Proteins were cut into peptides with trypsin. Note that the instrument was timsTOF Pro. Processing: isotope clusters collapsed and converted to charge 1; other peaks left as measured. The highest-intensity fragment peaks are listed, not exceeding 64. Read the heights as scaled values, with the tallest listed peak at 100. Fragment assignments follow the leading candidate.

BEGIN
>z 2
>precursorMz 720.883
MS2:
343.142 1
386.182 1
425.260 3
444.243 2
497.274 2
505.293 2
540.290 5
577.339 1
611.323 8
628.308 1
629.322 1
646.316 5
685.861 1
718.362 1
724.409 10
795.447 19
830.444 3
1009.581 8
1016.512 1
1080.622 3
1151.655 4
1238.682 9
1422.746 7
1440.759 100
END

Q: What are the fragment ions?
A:
425.26  y3
540.29  y4
611.32  y5
724.41  y6
795.45  y7
1009.58  y8
505.29  y8++
1080.62  y9
1151.66  y10
1238.68  y11
646.32  b6
830.44  b8
1016.51  b10
343.14  b4-H2O
628.31  b6-H2O
1440.76  precursor
444.24  internal SAAK(hib)

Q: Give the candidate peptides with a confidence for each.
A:
1. AMSAAK(hib)AIADHIR: 90%